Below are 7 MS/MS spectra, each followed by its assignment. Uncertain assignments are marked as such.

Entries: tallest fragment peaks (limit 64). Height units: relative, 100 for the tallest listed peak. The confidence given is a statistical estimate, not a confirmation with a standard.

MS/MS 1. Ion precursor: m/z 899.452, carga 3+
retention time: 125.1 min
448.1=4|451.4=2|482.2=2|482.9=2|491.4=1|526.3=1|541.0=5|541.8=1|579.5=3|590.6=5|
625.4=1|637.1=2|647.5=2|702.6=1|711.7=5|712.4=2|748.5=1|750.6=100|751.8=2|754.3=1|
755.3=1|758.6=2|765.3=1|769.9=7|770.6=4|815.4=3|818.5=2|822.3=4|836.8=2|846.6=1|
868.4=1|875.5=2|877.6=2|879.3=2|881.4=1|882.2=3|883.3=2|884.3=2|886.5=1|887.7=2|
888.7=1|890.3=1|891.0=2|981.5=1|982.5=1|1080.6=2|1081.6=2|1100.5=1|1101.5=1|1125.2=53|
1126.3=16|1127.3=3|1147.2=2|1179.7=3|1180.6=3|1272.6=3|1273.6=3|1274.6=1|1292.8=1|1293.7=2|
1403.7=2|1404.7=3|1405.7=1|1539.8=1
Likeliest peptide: (tmtpro)-QSPNSYVVIMN(deam)GSC(cam)VEVDVHR selected as M+1
Estimated probability: 0.90
Modifications: a TMTpro tag on the N-terminus, deamidation on N11 and carbamidomethylation on C14
Source protein: Acetyl-CoA carboxylase 1 (ACACA, Q13085)
Assignments:
448.1=4 "?"|451.4=2 "?"|482.2=2 "?"|482.9=2 "?"|491.4=1 "?"|526.3=1 "?"|541.0=5 "?"|541.8=1 "?"|579.5=3 "y(10)++"|590.6=5 "?"|
625.4=1 "?"|637.1=2 "?"|647.5=2 "?"|702.6=1 "?"|711.7=5 "?"|712.4=2 "?"|748.5=1 "?"|750.6=100 "?"|751.8=2 "?"|754.3=1 "?"|
755.3=1 "?"|758.6=2 "?"|765.3=1 "?"|769.9=7 "b(11)++"|770.6=4 "?"|815.4=3 "?"|818.5=2 "?"|822.3=4 "?"|836.8=2 "?"|846.6=1 "?"|
868.4=1 "?"|875.5=2 "?"|877.6=2 "?"|879.3=2 "?"|881.4=1 "?"|882.2=3 "?"|883.3=2 "?"|884.3=2 "?"|886.5=1 "?"|887.7=2 "?"|
888.7=1 "?"|890.3=1 "?"|891.0=2 "?"|981.5=1 "?"|982.5=1 "?"|1080.6=2 "b(7)"|1081.6=2 "?"|1100.5=1 "?"|1101.5=1 "?"|1125.2=53 "?"|
1126.3=16 "?"|1127.3=3 "?"|1147.2=2 "?"|1179.7=3 "b(8)"|1180.6=3 "b(8) M+1"|1272.6=3 "y(11)"|1273.6=3 "y(11) M+1"|1274.6=1 "?"|1292.8=1 "?"|1293.7=2 "?"|
1403.7=2 "y(12)"|1404.7=3 "?"|1405.7=1 "?"|1539.8=1 "?"

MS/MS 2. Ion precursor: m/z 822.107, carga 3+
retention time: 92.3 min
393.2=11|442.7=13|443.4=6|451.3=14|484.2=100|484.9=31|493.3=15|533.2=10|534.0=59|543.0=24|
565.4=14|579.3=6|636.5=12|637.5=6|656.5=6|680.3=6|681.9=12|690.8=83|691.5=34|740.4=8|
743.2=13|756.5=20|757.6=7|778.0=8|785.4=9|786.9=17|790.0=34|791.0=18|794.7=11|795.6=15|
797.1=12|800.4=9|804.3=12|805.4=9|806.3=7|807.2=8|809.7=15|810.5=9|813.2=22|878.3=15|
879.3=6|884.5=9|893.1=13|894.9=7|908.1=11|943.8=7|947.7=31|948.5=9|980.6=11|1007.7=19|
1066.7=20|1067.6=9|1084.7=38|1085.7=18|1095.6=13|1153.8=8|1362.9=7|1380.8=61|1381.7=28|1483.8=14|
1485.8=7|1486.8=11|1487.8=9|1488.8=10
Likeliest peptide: (tmtpro)-THIEVTVPTSN(deam)GDQTQK(tmtpro)
Estimated probability: 0.95
Modifications: a TMTpro tag on the N-terminus, deamidation on N11 and a TMTpro tag on K17
Source protein: Protein 4.1 (EPB41, P11171)
Assignments:
393.2=11 "b(4)++"|442.7=13 "b(5)++"|443.4=6 "?"|451.3=14 "y(1)"|484.2=100 "?"|484.9=31 "?"|493.3=15 "b(6)++"|533.2=10 "?"|534.0=59 "?"|543.0=24 "b(7)++"|
565.4=14 "?"|579.3=6 "y(2)"|636.5=12 "?"|637.5=6 "?"|656.5=6 "b(3)"|680.3=6 "y(3)"|681.9=12 "?"|690.8=83 "y(10)++"|691.5=34 "?"|740.4=8 "y(11)++"|
743.2=13 "b(11)++"|756.5=20 "?"|757.6=7 "?"|778.0=8 "?"|785.4=9 "b(4)"|786.9=17 "?"|790.0=34 "?"|791.0=18 "?"|794.7=11 "?"|795.6=15 "?"|
797.1=12 "?"|800.4=9 "?"|804.3=12 "?"|805.4=9 "?"|806.3=7 "?"|807.2=8 "?"|809.7=15 "?"|810.5=9 "?"|813.2=22 "?"|878.3=15 "?"|
879.3=6 "?"|884.5=9 "b(5)"|893.1=13 "b(14)++"|894.9=7 "?"|908.1=11 "?"|943.8=7 "b(15)++"|947.7=31 "?"|948.5=9 "?"|980.6=11 "y(6)"|1007.7=19 "b(16)++"|
1066.7=20 "b(7)-H2O"|1067.6=9 "b(7)-H2O M+1"|1084.7=38 "b(7)"|1085.7=18 "b(7) M+1"|1095.6=13 "y(7)"|1153.8=8 "?"|1362.9=7 "?"|1380.8=61 "y(10)"|1381.7=28 "y(10) M+1"|1483.8=14 "?"|
1485.8=7 "?"|1486.8=11 "?"|1487.8=9 "?"|1488.8=10 "?"

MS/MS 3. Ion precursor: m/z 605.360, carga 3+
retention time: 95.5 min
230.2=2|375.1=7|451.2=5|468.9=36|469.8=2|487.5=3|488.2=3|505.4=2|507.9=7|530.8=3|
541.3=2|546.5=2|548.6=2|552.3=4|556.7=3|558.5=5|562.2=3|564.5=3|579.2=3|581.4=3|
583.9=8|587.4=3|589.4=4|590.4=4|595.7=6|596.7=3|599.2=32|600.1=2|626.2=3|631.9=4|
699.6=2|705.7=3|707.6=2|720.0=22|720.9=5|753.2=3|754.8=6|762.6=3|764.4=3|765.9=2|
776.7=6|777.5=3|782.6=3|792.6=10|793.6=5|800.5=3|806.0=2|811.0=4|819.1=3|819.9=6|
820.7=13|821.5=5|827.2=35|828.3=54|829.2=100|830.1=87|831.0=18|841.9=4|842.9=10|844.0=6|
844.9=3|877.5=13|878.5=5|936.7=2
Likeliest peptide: (tmtpro)-SLSLGDK(tmtpro)EISR selected as M+1
Estimated probability: 0.98
Modifications: a TMTpro tag on the N-terminus and a TMTpro tag on K7
Source protein: Synergin gamma (SYNRG, Q9UMZ2)
Assignments:
230.2=2 "?"|375.1=7 "y(3)"|451.2=5 "?"|468.9=36 "y(5)++"|469.8=2 "?"|487.5=3 "?"|488.2=3 "?"|505.4=2 "b(2)"|507.9=7 "?"|530.8=3 "?"|
541.3=2 "?"|546.5=2 "?"|548.6=2 "?"|552.3=4 "?"|556.7=3 "?"|558.5=5 "?"|562.2=3 "?"|564.5=3 "?"|579.2=3 "?"|581.4=3 "?"|
583.9=8 "?"|587.4=3 "?"|589.4=4 "?"|590.4=4 "?"|595.7=6 "?"|596.7=3 "?"|599.2=32 "precursor-H2O+++"|600.1=2 "?"|626.2=3 "?"|631.9=4 "?"|
699.6=2 "?"|705.7=3 "?"|707.6=2 "?"|720.0=22 "b(8)++"|720.9=5 "?"|753.2=3 "?"|754.8=6 "?"|762.6=3 "b(5)"|764.4=3 "?"|765.9=2 "?"|
776.7=6 "?"|777.5=3 "?"|782.6=3 "?"|792.6=10 "?"|793.6=5 "?"|800.5=3 "?"|806.0=2 "?"|811.0=4 "?"|819.1=3 "?"|819.9=6 "?"|
820.7=13 "?"|821.5=5 "?"|827.2=35 "?"|828.3=54 "?"|829.2=100 "?"|830.1=87 "?"|831.0=18 "?"|841.9=4 "?"|842.9=10 "?"|844.0=6 "?"|
844.9=3 "?"|877.5=13 "b(6)"|878.5=5 "b(6) M+1"|936.7=2 "y(5)"

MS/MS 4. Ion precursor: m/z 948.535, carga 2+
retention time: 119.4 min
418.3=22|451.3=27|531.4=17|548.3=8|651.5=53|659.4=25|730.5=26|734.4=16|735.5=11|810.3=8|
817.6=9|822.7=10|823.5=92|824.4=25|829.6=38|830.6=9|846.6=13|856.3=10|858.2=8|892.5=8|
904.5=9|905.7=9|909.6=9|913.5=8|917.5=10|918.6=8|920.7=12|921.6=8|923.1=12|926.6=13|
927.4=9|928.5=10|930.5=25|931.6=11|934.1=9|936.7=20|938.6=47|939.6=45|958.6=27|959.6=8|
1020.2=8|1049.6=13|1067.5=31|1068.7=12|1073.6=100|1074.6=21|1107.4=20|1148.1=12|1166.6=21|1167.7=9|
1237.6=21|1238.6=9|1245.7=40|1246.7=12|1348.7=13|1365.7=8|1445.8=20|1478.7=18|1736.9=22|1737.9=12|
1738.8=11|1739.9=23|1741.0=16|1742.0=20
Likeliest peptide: (tmtpro)-LLQAVEN(deam)GDAEK(tmtpro)
Estimated probability: 0.99
Modifications: a TMTpro tag on the N-terminus, deamidation on N7 and a TMTpro tag on K12
Source protein: Ankycorbin (RAI14, Q9P0K7)
Assignments:
418.3=22 "b(1)"|451.3=27 "y(1)"|531.4=17 "b(2)"|548.3=8 "?"|651.5=53 "y(3)"|659.4=25 "b(3)"|730.5=26 "b(4)"|734.4=16 "?"|735.5=11 "?"|810.3=8 "?"|
817.6=9 "?"|822.7=10 "?"|823.5=92 "y(5)"|824.4=25 "y(5) M+1"|829.6=38 "b(5)"|830.6=9 "b(5) M+1"|846.6=13 "?"|856.3=10 "?"|858.2=8 "?"|892.5=8 "?"|
904.5=9 "?"|905.7=9 "?"|909.6=9 "?"|913.5=8 "?"|917.5=10 "?"|918.6=8 "?"|920.7=12 "?"|921.6=8 "?"|923.1=12 "?"|926.6=13 "?"|
927.4=9 "?"|928.5=10 "?"|930.5=25 "?"|931.6=11 "?"|934.1=9 "?"|936.7=20 "?"|938.6=47 "y(6)"|939.6=45 "?"|958.6=27 "b(6)"|959.6=8 "b(6) M+1"|
1020.2=8 "?"|1049.6=13 "?"|1067.5=31 "y(7)"|1068.7=12 "?"|1073.6=100 "b(7)"|1074.6=21 "b(7) M+1"|1107.4=20 "?"|1148.1=12 "?"|1166.6=21 "y(8)"|1167.7=9 "y(8) M+1"|
1237.6=21 "y(9)"|1238.6=9 "y(9) M+1"|1245.7=40 "b(9)"|1246.7=12 "b(9) M+1"|1348.7=13 "y(10)-NH3"|1365.7=8 "y(10)"|1445.8=20 "b(11)"|1478.7=18 "y(11)"|1736.9=22 "?"|1737.9=12 "?"|
1738.8=11 "?"|1739.9=23 "?"|1741.0=16 "?"|1742.0=20 "?"

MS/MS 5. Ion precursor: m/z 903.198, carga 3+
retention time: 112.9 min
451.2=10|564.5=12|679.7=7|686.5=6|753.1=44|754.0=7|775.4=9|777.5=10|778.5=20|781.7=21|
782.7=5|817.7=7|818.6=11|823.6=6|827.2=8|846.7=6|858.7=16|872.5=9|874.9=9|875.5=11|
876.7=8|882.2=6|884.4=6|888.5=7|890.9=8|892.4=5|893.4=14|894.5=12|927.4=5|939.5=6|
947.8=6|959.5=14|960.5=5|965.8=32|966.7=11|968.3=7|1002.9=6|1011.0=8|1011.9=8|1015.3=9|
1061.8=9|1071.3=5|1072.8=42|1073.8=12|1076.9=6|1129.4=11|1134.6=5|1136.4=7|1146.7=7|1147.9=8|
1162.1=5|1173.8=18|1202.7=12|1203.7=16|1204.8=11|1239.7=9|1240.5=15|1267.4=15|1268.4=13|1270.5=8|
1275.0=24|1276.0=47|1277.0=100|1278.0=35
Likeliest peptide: (tmtpro)-GPQVSGELK(tmtpro)GPGVDVN(deam)LK(tmtpro)
Estimated probability: 0.98
Modifications: a TMTpro tag on the N-terminus, a TMTpro tag on K9, deamidation on N16 and a TMTpro tag on K18
Source protein: Neuroblast differentiation-associated protein AHNAK (AHNAK, Q09666)
Assignments:
451.2=10 "y(1)"|564.5=12 "y(2)"|679.7=7 "?"|686.5=6 "b(4)"|753.1=44 "b(9)++"|754.0=7 "?"|775.4=9 "?"|777.5=10 "?"|778.5=20 "y(4)"|781.7=21 "b(10)++"|
782.7=5 "?"|817.7=7 "?"|818.6=11 "y(10)++"|823.6=6 "?"|827.2=8 "?"|846.7=6 "?"|858.7=16 "b(12)++"|872.5=9 "?"|874.9=9 "?"|875.5=11 "?"|
876.7=8 "?"|882.2=6 "?"|884.4=6 "?"|888.5=7 "?"|890.9=8 "?"|892.4=5 "?"|893.4=14 "y(5)"|894.5=12 "?"|927.4=5 "?"|939.5=6 "?"|
947.8=6 "?"|959.5=14 "b(7)"|960.5=5 "b(7) M+1"|965.8=32 "b(14)++"|966.7=11 "?"|968.3=7 "y(13)++"|1002.9=6 "?"|1011.0=8 "?"|1011.9=8 "y(14)++"|1015.3=9 "b(15)++"|
1061.8=9 "?"|1071.3=5 "?"|1072.8=42 "b(16)++"|1073.8=12 "?"|1076.9=6 "?"|1129.4=11 "b(17)++"|1134.6=5 "?"|1136.4=7 "?"|1146.7=7 "y(8)"|1147.9=8 "?"|
1162.1=5 "?"|1173.8=18 "y(17)++"|1202.7=12 "?"|1203.7=16 "y(9)"|1204.8=11 "y(9) M+1"|1239.7=9 "?"|1240.5=15 "?"|1267.4=15 "?"|1268.4=13 "?"|1270.5=8 "?"|
1275.0=24 "?"|1276.0=47 "?"|1277.0=100 "?"|1278.0=35 "?"

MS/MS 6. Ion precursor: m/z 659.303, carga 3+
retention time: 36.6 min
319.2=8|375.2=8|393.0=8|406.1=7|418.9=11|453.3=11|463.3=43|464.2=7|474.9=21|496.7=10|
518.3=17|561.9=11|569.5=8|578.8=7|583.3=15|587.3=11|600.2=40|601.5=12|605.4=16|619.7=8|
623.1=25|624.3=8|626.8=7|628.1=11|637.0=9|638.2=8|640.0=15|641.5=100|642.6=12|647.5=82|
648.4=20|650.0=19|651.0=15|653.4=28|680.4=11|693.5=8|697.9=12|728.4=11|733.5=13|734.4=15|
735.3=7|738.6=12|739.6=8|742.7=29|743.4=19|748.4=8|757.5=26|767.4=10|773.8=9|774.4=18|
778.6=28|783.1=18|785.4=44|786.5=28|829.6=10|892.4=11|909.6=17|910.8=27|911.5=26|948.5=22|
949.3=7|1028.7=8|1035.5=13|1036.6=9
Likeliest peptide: (tmtpro)-GSSSGSSSSYGQHGSGSR
Estimated probability: 0.99
Modifications: a TMTpro tag on the N-terminus
Source protein: Hornerin (HRNR, Q86YZ3)
Peptide ends: one end was not made by the enzyme
Assignments:
319.2=8 "y(3)"|375.2=8 "?"|393.0=8 "?"|406.1=7 "y(4)"|418.9=11 "?"|453.3=11 "?"|463.3=43 "y(5)"|464.2=7 "y(5) M+1"|474.9=21 "y(9)++"|496.7=10 "?"|
518.3=17 "b(3)-H2O or y(10)++"|561.9=11 "y(11)++"|569.5=8 "?"|578.8=7 "?"|583.3=15 "y(6)-NH3"|587.3=11 "?"|600.2=40 "y(6)"|601.5=12 "?"|605.4=16 "b(4)-H2O or y(12)++"|619.7=8 "?"|
623.1=25 "?"|624.3=8 "?"|626.8=7 "?"|628.1=11 "?"|637.0=9 "?"|638.2=8 "?"|640.0=15 "?"|641.5=100 "?"|642.6=12 "?"|647.5=82 "?"|
648.4=20 "?"|650.0=19 "?"|651.0=15 "?"|653.4=28 "precursor-H2O+++"|680.4=11 "b(5)"|693.5=8 "?"|697.9=12 "?"|728.4=11 "y(7)"|733.5=13 "?"|734.4=15 "?"|
735.3=7 "?"|738.6=12 "?"|739.6=8 "?"|742.7=29 "?"|743.4=19 "?"|748.4=8 "b(13)-H2O++"|757.5=26 "b(13)++"|767.4=10 "b(6)"|773.8=9 "?"|774.4=18 "?"|
778.6=28 "?"|783.1=18 "?"|785.4=44 "y(8)"|786.5=28 "y(8) M+1"|829.6=10 "b(15)++"|892.4=11 "?"|909.6=17 "?"|910.8=27 "?"|911.5=26 "?"|948.5=22 "y(9)"|
949.3=7 "y(9) M+1"|1028.7=8 "b(9)"|1035.5=13 "y(10)"|1036.6=9 "y(10) M+1"

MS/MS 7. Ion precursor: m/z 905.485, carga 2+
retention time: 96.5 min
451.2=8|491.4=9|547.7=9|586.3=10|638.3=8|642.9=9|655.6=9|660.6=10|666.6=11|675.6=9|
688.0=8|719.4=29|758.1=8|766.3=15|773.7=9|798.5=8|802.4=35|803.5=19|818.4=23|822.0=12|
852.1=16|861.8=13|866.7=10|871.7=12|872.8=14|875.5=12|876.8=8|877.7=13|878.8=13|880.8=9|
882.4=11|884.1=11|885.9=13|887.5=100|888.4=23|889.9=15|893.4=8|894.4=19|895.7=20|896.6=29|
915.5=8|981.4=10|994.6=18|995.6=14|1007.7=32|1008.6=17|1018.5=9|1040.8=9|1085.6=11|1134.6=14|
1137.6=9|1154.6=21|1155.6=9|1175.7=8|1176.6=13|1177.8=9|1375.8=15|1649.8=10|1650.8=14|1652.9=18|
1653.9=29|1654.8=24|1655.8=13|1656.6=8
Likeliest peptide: (tmtpro)-SSGTSGLLPVEQSSR selected as M+1
Estimated probability: 0.60
Lower-ranked matches: (tmtpro)-ELAQFDPARRM(ox)R (0.10)
Assignments for the leading candidate:
451.2=8 "a(2)"|491.4=9 "?"|547.7=9 "?"|586.3=10 "?"|638.3=8 "?"|642.9=9 "?"|655.6=9 "?"|660.6=10 "?"|666.6=11 "?"|675.6=9 "?"|
688.0=8 "?"|719.4=29 "?"|758.1=8 "?"|766.3=15 "?"|773.7=9 "?"|798.5=8 "?"|802.4=35 "y(7)"|803.5=19 "y(7) M+1"|818.4=23 "?"|822.0=12 "?"|
852.1=16 "?"|861.8=13 "?"|866.7=10 "?"|871.7=12 "?"|872.8=14 "?"|875.5=12 "?"|876.8=8 "?"|877.7=13 "?"|878.8=13 "?"|880.8=9 "?"|
882.4=11 "?"|884.1=11 "?"|885.9=13 "?"|887.5=100 "?"|888.4=23 "?"|889.9=15 "?"|893.4=8 "?"|894.4=19 "b(7)"|895.7=20 "?"|896.6=29 "?"|
915.5=8 "y(8)"|981.4=10 "?"|994.6=18 "?"|995.6=14 "?"|1007.7=32 "b(8)"|1008.6=17 "b(8) M+1"|1018.5=9 "?"|1040.8=9 "?"|1085.6=11 "y(10)"|1134.6=14 "?"|
1137.6=9 "?"|1154.6=21 "y(11)-H2O"|1155.6=9 "y(11)-H2O M+1"|1175.7=8 "?"|1176.6=13 "?"|1177.8=9 "?"|1375.8=15 "?"|1649.8=10 "?"|1650.8=14 "?"|1652.9=18 "?"|
1653.9=29 "?"|1654.8=24 "?"|1655.8=13 "?"|1656.6=8 "?"

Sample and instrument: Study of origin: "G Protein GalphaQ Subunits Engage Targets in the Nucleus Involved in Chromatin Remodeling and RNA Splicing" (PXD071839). The sample under study is from Homo sapiens. Biotin labeling (500 µM, 1 h), streptavidin pulldown, on-bead trypsin digestion, TMT10plex labeling, high-pH reversed-phase fractionation into 8 fractions; nano-LC C18 on Orbitrap Fusion with multinotch SPS-MS3; Proteome Discoverer 2.4. Experimental condition: strain: HEK293A; material: cells; extract: streptavidin pulldown of biotinylated proteins; multiplexed conditions: Galphaq(Q209L)-TurboID, Galphaq(wild type)-TurboID, TurboID-CaaX control. Peptides were generated by digestion with trypsin. Instrument used: Orbitrap Fusion. Fragmentation used: CID. MS2 resolution: low (0.5 m/z tolerance).